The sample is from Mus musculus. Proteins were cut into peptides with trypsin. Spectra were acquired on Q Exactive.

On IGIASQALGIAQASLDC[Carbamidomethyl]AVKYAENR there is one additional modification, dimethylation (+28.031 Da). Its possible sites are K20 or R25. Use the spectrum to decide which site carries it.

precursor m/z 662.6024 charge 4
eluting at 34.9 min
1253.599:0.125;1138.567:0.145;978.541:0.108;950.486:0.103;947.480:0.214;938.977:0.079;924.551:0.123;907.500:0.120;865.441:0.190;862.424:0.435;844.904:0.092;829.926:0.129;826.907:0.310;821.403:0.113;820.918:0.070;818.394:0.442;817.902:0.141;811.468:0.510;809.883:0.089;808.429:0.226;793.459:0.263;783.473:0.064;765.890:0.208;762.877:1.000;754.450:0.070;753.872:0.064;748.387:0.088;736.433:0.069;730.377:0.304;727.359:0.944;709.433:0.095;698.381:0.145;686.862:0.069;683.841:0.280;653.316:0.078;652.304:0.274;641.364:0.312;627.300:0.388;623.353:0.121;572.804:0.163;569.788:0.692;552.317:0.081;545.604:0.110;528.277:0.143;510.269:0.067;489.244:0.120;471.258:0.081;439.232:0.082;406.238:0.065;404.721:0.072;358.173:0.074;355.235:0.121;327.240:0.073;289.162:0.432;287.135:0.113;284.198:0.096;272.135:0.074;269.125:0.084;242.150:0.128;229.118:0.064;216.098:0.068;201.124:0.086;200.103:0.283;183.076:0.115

Localization to K20 is in line with y2 at 289.162, y4 at 489.244 and y5 at 652.304; localization to R25 is not. The site is K20, and the peptide is written IGIASQALGIAQASLDC[Carbamidomethyl]AVK[Dimethyl]YAENR.

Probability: 0.90
Peak annotations: 200.103 QA internal, 201.124 SL internal, 216.098 SQ internal, 229.118 LD internal, 242.150 GIA internal, 269.125 ASQ-H2O internal, 272.135 y2-NH3, 284.198 b3, 287.135 ASQ internal, 289.162 y2, 327.240 a4, 355.235 b4, 358.173 ASQA internal, 404.721 y6++, 489.244 y4, 552.317 b6-H2O, 569.788 y9++, 623.353 b7-H2O, 627.300 y10++, 641.364 b7, 652.304 y5, 683.841 y11++, 727.359 y12++, 736.433 b8-H2O, 753.872 y13-H2O++, 754.450 b8, 762.877 y13++, 783.473 a9, 793.459 b9-H2O, 808.429 y6, 811.468 b9, 817.902 y14-H2O++, 818.394 y14-NH3++, 826.907 y14++, 862.424 y15++, 907.500 y7, 924.551 b10, 947.480 y17++, 978.541 y8, 1138.567 y9, 1253.599 y10